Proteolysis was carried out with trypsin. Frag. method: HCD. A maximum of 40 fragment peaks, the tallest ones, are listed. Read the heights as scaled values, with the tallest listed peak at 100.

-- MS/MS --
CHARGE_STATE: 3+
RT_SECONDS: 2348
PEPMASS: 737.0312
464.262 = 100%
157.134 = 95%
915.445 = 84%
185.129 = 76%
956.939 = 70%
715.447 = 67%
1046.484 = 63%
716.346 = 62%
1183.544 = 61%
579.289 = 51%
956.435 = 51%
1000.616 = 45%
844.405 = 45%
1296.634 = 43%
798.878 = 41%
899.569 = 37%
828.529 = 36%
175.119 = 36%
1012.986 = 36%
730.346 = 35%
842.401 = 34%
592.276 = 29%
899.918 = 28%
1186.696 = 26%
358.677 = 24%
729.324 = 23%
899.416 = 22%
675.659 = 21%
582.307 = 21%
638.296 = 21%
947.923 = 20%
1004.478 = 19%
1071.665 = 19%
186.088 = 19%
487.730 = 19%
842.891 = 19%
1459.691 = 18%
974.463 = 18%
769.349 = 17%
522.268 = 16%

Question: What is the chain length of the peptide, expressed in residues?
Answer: 19 residues.

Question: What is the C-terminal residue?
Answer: R, that is, arginine.

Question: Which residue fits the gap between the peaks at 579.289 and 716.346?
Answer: A residue mass of 137.059, that of histidine (H), matches the observed gap of 137.057.

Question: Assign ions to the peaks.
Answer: 175.119 y1, 464.262 y4, 579.289 y5, 716.346 y6, 358.677 y6(2+), 844.405 y7, 915.445 y8, 1046.484 y9, 1183.544 y10, 592.276 y10(2+), 1296.634 y11, 1459.691 y12, 730.346 y12(2+), 798.878 y13(2+), 842.401 y14(2+), 899.416 y15(2+), 956.435 y16(2+), 1012.986 y17(2+), 675.659 y17(3+), 185.129 b2, 582.307 b10(2+), 947.923 y16-17(2+), 157.134 a2, 899.918 y15(2+)+i, 956.939 y16(2+)+i

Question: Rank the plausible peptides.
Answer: ALLNNSHYLHMAQHDFAAR - confident
Further peaks fit a co-eluting peptide: NATNATAIGGTVIIR, charge 2, m/z 736.42; its peaks: 186.088 b2, 715.447 y7, 828.529 y8, 899.569 y9, 1000.616 y10